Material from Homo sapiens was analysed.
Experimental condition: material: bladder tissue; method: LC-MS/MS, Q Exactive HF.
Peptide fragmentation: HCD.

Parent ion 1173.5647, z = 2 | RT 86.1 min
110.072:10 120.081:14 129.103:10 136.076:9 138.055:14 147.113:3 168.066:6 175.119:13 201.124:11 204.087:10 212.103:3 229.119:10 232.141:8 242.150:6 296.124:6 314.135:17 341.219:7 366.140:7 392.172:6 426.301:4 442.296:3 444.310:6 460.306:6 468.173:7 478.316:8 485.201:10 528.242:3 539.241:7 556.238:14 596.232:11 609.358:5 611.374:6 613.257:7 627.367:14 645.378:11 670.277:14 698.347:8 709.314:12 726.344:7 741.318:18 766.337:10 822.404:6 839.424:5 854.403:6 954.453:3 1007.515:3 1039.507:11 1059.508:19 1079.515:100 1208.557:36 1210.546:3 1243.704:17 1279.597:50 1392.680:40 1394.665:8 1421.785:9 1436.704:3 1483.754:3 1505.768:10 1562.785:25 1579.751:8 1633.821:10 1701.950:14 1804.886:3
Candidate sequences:
1. EVPTDGNAGLLAEPQIAMFC(cam)GR (confidence 99%)
Modified residues: carbamidomethylation on C20; Molecular formula: C100H160N28O33S2; Calculated mass: 2345.1144 Da; Precursor error: +0.2 ppm; Species: Homo sapiens; Order taken from the database: E1-V2, P3-D5, G6-N7, P14-Q15
Fragment matches:
110.072 10 unassigned
120.081 14 Imm-F
129.103 10 unassigned
136.076 9 unassigned
138.055 14 unassigned
147.113 3 unassigned
168.066 6 unassigned
175.119 13 y(1)
201.124 11 a(2)
204.087 10 unassigned
212.103 3 unassigned
229.119 10 b(2)
232.141 8 y(2)
242.150 6 internal QI
296.124 6 internal PTD-H2O
314.135 17 internal PTD
341.219 7 unassigned
366.140 7 unassigned
392.172 6 y(3)
426.301 4 unassigned
442.296 3 unassigned
444.310 6 unassigned
460.306 6 unassigned
468.173 7 unassigned
478.316 8 unassigned
485.201 10 internal PTDGN
528.242 3 unassigned
539.241 7 y(4)
556.238 14 internal PTDGNA
596.232 11 unassigned
609.358 5 unassigned
611.374 6 unassigned
613.257 7 unassigned
627.367 14 unassigned
645.378 11 unassigned
670.277 14 y(5)
698.347 8 unassigned
709.314 12 unassigned
726.344 7 unassigned
741.318 18 y(6)
766.337 10 b(8)-H2O
822.404 6 unassigned
839.424 5 unassigned
854.403 6 y(7)
954.453 3 b(10)
1007.515 3 unassigned
1039.507 11 unassigned
1059.508 19 y(20)++
1079.515 100 y(9)
1208.557 36 y(10)
1210.546 3 unassigned
1243.704 17 unassigned
1279.597 50 y(11)
1392.680 40 y(12)
1394.665 8 unassigned
1421.785 9 unassigned
1436.704 3 unassigned
1483.754 3 unassigned
1505.768 10 y(13)
1562.785 25 y(14)
1579.751 8 unassigned
1633.821 10 y(15)
1701.950 14 unassigned
1804.886 3 y(17)